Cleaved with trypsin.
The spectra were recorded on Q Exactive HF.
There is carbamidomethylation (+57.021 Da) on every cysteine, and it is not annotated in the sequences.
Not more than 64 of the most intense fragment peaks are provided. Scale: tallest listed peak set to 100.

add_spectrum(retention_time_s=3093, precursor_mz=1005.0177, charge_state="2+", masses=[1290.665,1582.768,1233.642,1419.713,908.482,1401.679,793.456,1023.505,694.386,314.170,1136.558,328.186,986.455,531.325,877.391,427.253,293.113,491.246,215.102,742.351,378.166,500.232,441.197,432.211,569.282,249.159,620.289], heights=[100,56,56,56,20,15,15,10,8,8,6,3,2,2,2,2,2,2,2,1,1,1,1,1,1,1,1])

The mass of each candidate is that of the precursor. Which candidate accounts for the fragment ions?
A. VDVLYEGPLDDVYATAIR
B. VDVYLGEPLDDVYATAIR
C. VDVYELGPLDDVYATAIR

A, i.e. VDVLYEGPLDDVYATAIR. How many b and y ions does each candidate match? 12 for A, 9 for B and 9 for C.

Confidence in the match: firm, 99%
Fragment assignments: 215.10 (b(2)); 293.11 (internal-YE); 314.17 (b(3)); 328.19 (internal-DVL); 378.17 (internal-DVY); 427.25 (b(4)); 441.20 (internal-PLDD); 491.25 (internal-DVLY); 531.33 (y(5)); 694.39 (y(6)); 793.46 (y(7)); 908.48 (y(8)); 1023.51 (y(9)); 1233.64 (y(11)); 1290.67 (y(12)); 1419.71 (y(13)); 1582.77 (y(14))